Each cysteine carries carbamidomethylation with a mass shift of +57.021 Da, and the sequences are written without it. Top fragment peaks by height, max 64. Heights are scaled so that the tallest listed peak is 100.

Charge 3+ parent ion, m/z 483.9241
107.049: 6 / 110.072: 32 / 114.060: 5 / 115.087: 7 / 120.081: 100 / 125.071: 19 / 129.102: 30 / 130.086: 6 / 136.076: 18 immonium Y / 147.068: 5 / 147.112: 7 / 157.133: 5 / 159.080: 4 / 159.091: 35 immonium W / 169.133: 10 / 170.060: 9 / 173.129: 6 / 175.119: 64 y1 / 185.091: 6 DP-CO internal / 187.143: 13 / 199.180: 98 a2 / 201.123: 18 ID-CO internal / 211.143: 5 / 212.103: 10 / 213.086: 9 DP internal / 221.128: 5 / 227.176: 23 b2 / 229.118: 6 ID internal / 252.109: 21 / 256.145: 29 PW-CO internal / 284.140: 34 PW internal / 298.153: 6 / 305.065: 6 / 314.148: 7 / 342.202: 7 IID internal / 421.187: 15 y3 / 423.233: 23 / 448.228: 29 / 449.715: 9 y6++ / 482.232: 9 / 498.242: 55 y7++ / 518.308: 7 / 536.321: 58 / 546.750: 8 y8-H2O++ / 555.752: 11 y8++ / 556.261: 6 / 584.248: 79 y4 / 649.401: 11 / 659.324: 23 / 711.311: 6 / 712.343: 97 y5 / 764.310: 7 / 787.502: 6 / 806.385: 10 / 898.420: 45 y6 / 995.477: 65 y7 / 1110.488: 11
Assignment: IIIDPWKYMDR - 99%
PTMs: none | Molecular formula: C68H104N16O17S | Monoisotopic mass: 1448.7486 Da | Mass error: +1.3 ppm | Explained intensity: 58% | Taxon: Ovis aries | Order taken from the database: M9-D10

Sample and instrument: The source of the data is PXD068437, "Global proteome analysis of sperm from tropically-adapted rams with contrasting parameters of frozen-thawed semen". The sample derives from Ovis aries. The sample: strain: hair sheep. The sample was digested using trypsin. Spectra were acquired on Q Exactive Plus.